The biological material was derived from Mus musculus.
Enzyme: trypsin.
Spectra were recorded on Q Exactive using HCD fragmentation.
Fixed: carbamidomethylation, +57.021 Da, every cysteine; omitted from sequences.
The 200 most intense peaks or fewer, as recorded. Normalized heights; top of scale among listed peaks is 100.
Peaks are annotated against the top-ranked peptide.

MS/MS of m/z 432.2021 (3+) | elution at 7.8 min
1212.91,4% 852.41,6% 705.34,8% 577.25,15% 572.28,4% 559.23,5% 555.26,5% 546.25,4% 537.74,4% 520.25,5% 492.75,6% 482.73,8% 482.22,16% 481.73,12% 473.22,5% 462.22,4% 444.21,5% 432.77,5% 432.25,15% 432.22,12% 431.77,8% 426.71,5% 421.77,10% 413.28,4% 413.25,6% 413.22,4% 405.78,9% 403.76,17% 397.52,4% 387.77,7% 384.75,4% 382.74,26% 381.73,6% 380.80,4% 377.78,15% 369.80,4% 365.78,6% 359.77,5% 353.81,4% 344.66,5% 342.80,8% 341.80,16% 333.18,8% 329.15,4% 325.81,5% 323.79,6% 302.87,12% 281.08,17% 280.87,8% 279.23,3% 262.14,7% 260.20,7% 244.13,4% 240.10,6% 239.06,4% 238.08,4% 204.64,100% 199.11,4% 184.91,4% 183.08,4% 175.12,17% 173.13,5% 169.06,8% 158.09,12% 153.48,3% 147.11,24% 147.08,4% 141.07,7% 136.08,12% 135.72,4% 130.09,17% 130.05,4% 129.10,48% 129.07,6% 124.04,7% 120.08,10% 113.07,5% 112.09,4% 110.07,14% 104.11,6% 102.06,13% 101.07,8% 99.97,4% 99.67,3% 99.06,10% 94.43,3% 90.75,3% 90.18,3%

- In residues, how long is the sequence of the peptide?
  Length: 11 residues.

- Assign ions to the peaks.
  147.11	y1
262.14	y2
333.18	y3
462.22	y4
577.25	y5
705.34	y6
852.41	y7
426.71	y7²⁺
555.26	y9²⁺
129.10	y1-H2O
130.09	y1-NH3
244.13	y2-H2O
444.21	y4-H2O
559.23	y5-H2O
344.66	y6-NH3²⁺
481.73	y8-H2O²⁺
482.22	y8-NH3²⁺
546.25	y9-H2O²⁺
169.06	b2-NH3
158.09	a2
329.15	internal-AEQ
101.07	imm. Q
102.06	imm. E
120.08	imm. F
482.73	y8-NH3²⁺ isotope

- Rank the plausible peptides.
  NAEQFKDQ(+0.98)ADK [firm]

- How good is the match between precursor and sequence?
  Theory gives m/z 432.2018; the error is then +0.6 ppm.

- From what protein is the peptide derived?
  Myosin-9 (Myh9, Q8VDD5), residues 1857 to 1867.